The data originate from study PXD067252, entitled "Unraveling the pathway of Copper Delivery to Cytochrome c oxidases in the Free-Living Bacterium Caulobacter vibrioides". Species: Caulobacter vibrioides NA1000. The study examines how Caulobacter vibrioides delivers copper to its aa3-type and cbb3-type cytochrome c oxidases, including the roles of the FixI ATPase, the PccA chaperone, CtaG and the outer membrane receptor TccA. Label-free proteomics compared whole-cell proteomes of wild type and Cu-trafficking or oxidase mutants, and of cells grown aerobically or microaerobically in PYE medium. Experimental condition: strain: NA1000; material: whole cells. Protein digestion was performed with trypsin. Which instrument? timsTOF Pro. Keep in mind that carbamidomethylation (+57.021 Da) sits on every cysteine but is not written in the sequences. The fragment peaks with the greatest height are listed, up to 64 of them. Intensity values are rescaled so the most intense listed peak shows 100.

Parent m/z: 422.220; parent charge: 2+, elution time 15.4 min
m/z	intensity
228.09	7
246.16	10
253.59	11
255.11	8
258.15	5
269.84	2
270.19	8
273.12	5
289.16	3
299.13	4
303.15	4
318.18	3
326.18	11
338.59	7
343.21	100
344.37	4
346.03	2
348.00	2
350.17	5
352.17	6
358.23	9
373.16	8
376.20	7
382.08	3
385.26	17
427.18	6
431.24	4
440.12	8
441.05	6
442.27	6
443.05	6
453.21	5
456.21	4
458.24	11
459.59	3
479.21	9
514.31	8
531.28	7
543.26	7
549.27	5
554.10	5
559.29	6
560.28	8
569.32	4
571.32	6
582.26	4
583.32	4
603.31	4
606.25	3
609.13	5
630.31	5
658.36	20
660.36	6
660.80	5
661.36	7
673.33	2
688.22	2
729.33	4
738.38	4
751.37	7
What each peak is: 246.16 y2, 343.21 y3, 458.24 y4, 571.32 y5, 658.36 y6, 273.12 b3, 326.18 y3-NH3, 255.11 b3-H2O
Assignment: GQSIDPAR [confident]
Elemental formula: C34H58N12O13
Monoisotopic mass: 842.4246 Da
Cleavages seen: 5 of 7
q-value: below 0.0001
Neutral mass: 842.425 Da
Order not fixed by the main ion series: G1-Q2, A7-R8